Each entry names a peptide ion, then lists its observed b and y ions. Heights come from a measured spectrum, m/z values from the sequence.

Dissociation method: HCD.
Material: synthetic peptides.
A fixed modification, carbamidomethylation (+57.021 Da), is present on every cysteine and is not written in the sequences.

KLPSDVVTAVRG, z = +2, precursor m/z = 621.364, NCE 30
232.1404 | 1 = y2+
242.1863 | 16 = b2+
331.2088 | 1 = y3+
402.2459 | 4 = y4+
500.7747 | 82 = y10++
503.2936 | 17 = y5+
541.2980 | 1 = b5+
557.3168 | 9 = y11++
602.3621 | 20 = y6+
701.4304 | 12 = y7+
816.4574 | 13 = y8+
903.4894 | 19 = y9+
1000.5422 | 100 = y10+
1113.6262 | 7 = y11+

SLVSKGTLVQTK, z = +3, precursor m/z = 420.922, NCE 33
147.1128 | 13 = y1+
201.1234 | 30 = b2+
248.1605 | 25 = y2+
376.2191 | 19 = y3+
437.7715 | 33 = y8++
475.2875 | 25 = y4+
481.2875 | 38 = y9++
530.8217 | 20 = y10++
587.3637 | 4 = y11++
588.3715 | 13 = y5+
673.3879 | 3 = b7+
689.4192 | 13 = y6+
746.4407 | 100 = y7+
874.5356 | 15 = y8+
961.5677 | 16 = y9+

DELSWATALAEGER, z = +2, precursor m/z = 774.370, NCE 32
175.1190 | 13 = y1+
245.0768 | 100 = b2+
304.1616 | 1 = y2+
358.1609 | 29 = b3+
361.1830 | 22 = y3+
445.1929 | 19 = b4+
490.2256 | 14 = y4+
561.2627 | 32 = y5+
674.3468 | 30 = y6+
702.3093 | 2 = b6+
745.3839 | 35 = y7+
803.3570 | 1 = b7+
846.4316 | 74 = y8+
917.4687 | 97 = y9+
1103.5480 | 44 = y10+
1190.5801 | 39 = y11+
1303.6641 | 3 = y12+

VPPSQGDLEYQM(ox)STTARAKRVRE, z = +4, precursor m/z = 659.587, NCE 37
148.0604 | 20 = y1+
197.1284 | 75 = b2+
202.1186 | 7 = y3++
304.1616 | 7 = y2+
396.5704 | 11 = y10+++
403.2299 | 7 = y3+
425.5811 | 6 = y11+++
474.5929 | 11 = y12+++
517.2791 | 15 = y13+++
543.8282 | 8 = y9++
571.6335 | 18 = y14+++
594.3520 | 13 = y10++
637.8680 | 100 = y11++
652.3424 | 31 = y16+++
709.6919 | 25 = y18+++
711.3857 | 37 = y12++
752.3781 | 32 = y19+++
775.4150 | 32 = y13++
781.3887 | 70 = y20+++
813.7397 | 90 = y21+++
856.9467 | 37 = y14++
921.4680 | 18 = y15++
978.0100 | 17 = y16++
1064.0342 | 27 = y18++
1171.5795 | 21 = y20++

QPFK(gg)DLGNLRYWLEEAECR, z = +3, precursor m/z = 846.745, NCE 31
175.1190 | 6 = y1+
335.1496 | 20 = y2+
373.1870 | 5 = b3+
535.2293 | 9 = y4+
664.2719 | 14 = y5+
706.3248 | 14 = y10++
762.8668 | 14 = y11++
793.3145 | 24 = y6+
819.8883 | 13 = y12++
848.3990 | 57 = y13++
904.9410 | 63 = y14++
906.3986 | 22 = y7+
962.4545 | 100 = y15++
1083.5234 | 14 = y16++
1092.4779 | 9 = y8+
1157.0576 | 20 = y17++
1255.5413 | 6 = y9+

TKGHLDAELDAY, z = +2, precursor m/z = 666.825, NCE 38
182.0812 | 100 = y1+
230.1499 | 5 = b2+
253.1183 | 28 = y2+
326.6743 | 7 = b6++
362.1928 | 11 = b7++
368.1452 | 1 = y3+
424.2303 | 13 = b4+
426.7141 | 25 = b8++
483.2562 | 8 = b9++
537.3143 | 16 = b5+
540.7697 | 9 = b10++
576.2882 | 1 = b11++
652.3413 | 19 = b6+
723.3784 | 21 = b7+
852.4210 | 49 = b8+
965.5051 | 9 = b9+
1080.5320 | 18 = b10+
1151.5691 | 5 = b11+

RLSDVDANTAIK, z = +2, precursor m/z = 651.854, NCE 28
147.1128 | 43 = y1+
260.1969 | 30 = y2+
331.2340 | 8 = y3+
379.1956 | 6 = b7++
432.2816 | 7 = y4+
436.2170 | 6 = b8++
472.2514 | 29 = b4+
486.7409 | 33 = b9++
522.2595 | 8 = b10++
571.3198 | 6 = b5+
617.3617 | 24 = y6+
686.3468 | 46 = b6+
757.3839 | 17 = b7+
831.4570 | 17 = y8+
871.4268 | 24 = b8+
972.4745 | 19 = b9+
1043.5116 | 100 = b10+
1156.5957 | 54 = b11+